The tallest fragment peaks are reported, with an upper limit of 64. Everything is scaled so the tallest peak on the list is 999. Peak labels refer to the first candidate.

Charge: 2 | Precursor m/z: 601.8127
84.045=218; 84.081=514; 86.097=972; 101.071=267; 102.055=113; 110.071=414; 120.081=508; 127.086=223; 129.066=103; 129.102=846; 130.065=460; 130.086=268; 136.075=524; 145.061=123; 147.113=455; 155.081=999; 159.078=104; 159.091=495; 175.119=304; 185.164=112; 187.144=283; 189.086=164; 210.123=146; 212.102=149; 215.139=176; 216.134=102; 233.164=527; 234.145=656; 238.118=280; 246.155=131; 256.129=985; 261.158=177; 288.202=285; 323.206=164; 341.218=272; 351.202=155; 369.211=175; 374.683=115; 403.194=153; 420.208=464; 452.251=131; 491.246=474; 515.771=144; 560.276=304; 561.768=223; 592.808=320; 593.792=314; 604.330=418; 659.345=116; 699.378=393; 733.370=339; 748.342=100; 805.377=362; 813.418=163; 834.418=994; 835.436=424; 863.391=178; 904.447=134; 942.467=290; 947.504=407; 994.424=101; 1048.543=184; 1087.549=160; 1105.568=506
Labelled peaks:
84.05	E-H2O immonium
84.08	K-NH3 immonium
86.10	L/I immonium
101.07	internal AG-CO
102.06	E immonium
127.09	a2
129.07	internal AG
129.10	y1-H2O
130.09	y1-NH3
147.11	y1
155.08	b2
159.08	internal GT
187.14	internal TL-CO
215.14	internal TL
216.13	y2-H2O
234.15	y2
238.12	b3-H2O
256.13	b3
341.22	a4
351.20	b4-H2O
369.21	b4
420.21	y4
452.25	b5-H2O
491.25	y5
515.77	y10-H2O²⁺
592.81	parent-H2O²⁺
604.33	y6
733.37	y7
834.42	y8
947.50	y9
1048.54	y10
1105.57	y11
Top candidate: PGTLTELAGESK [very likely]
Chemical formula: C51H87N13O20; Error: -6.8 ppm; Intensity explained: 60%; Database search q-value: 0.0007; Observed mass: 1201.611 Da; Cleavage: one end was not made by the enzyme; Residues the ladder does not order: G9-E10

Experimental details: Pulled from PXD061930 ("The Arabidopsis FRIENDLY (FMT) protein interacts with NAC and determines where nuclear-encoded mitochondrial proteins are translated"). Source organism: Arabidopsis thaliana. The sample: material: seedlings; time: 8 days growth, 6 h biotin labelling; medium: liquid medium; extract: streptavidin-purified biotinylated proteins, on-bead trypsin digest. The proteins were cleaved with trypsin. Mass spectrometer used: Q Exactive Plus.